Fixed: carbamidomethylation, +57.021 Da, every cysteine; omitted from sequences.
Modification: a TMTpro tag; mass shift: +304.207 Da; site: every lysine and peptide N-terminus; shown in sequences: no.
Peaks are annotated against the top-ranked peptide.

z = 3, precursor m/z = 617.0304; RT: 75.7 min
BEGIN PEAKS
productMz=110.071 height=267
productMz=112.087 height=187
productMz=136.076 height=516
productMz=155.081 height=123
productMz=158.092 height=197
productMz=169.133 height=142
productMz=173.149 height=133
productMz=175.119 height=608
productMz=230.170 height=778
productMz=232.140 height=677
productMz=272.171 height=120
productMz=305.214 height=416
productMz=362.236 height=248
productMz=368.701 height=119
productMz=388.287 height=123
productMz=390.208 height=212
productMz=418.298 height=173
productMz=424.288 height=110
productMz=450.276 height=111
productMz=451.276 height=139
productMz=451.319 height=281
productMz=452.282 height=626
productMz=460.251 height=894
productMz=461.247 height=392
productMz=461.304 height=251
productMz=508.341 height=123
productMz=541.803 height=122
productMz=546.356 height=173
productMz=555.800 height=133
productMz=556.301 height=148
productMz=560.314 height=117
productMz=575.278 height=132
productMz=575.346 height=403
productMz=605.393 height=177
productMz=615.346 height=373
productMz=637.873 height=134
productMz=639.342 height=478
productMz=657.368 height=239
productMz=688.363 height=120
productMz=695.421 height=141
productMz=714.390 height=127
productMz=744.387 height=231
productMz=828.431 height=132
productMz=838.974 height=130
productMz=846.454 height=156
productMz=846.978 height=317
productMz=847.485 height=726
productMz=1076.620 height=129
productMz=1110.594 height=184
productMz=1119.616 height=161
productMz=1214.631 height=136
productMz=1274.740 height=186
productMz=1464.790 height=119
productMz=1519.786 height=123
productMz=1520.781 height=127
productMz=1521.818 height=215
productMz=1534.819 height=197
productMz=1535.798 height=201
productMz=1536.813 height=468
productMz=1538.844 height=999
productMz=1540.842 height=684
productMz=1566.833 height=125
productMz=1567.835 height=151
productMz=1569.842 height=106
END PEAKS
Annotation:
immonium R-NH3	112.087
y1-NH3	158.092
y1	175.119
y2	232.140
intact tag	305.214
b1	362.236
y4	460.251
b2	461.304
y5	575.278
b3	575.346
y9++	637.873
y6	688.363
b8++	695.421
y9	1274.740
Call: GVNPGKLDVEGR (confidence 0.99)
Precursor mass error: -1.1 ppm
Explained intensity: 27%
Bonds covered: 8 of 11
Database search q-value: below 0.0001
Protein: Uveal autoantigen with coiled-coil domains and ankyrin repeats (UACA, Q9BZF9)
Species: Homo sapiens
Measured neutral mass: 1848.069 Da

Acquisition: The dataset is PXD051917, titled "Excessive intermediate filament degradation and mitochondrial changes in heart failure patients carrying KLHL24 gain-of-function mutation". The specimen is from Homo sapiens. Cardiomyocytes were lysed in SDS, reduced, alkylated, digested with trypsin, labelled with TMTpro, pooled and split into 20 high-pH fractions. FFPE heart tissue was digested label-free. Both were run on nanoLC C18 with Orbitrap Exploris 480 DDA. The protease here was trypsin. Acquisition details: instrument Orbitrap Exploris 480, fragmentation HCD.